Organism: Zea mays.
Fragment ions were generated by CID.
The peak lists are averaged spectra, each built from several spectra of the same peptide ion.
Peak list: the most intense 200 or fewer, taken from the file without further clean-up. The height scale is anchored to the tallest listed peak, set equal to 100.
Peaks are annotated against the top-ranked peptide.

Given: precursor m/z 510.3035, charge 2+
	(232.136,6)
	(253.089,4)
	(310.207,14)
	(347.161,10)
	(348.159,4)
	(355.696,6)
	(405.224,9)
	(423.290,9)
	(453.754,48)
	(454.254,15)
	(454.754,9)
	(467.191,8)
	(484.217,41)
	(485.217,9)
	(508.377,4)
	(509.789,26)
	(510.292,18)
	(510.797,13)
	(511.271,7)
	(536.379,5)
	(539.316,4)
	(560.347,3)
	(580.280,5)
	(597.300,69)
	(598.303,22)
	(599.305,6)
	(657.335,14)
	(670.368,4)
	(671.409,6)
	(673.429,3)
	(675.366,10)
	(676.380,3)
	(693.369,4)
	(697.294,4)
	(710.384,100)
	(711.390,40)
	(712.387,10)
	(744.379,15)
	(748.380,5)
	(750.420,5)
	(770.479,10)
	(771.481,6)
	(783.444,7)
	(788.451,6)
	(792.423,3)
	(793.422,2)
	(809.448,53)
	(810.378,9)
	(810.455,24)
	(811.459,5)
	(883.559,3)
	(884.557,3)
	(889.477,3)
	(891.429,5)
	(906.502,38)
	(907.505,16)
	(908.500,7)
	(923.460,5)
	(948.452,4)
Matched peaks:
232.14	y2
347.16	y3
484.22	y4
597.30	y5
710.38	y6
355.70	y6^2
809.45	y7
405.22	y7^2
906.50	y8
453.75	y8^2
310.21	b3
423.29	b4
673.43	b6
788.45	b7
467.19	y4-NH3
580.28	y5-NH3
792.42	y7-NH3
889.48	y8-NH3
510.29	prec^2
253.09	internal HD
560.35	internal PVLLH
675.37	internal PVLLHD
348.16	y3+i
454.25	y8^2+i
454.75	y8^2+2i
485.22	y4+i
510.80	prec^2+i
598.30	y5+i
599.31	y5+2i
676.38	internal PVLLHD+i
711.39	y6+i
712.39	y6+2i
793.42	y7-NH3+i
810.46	y7+i
811.46	y7+2i
907.51	y8+i
908.50	y8+2i
Candidates, best first:
- IPVLLHDGR [almost certain, 99%]
Modifications: none
Formula: C46H78N14O12
Calculated monoisotopic mass: 1018.5924 Da
Intensity explained: 81%
Backbone bonds with an ion: 7 of 8
Order not shown by the fragments: G8-R9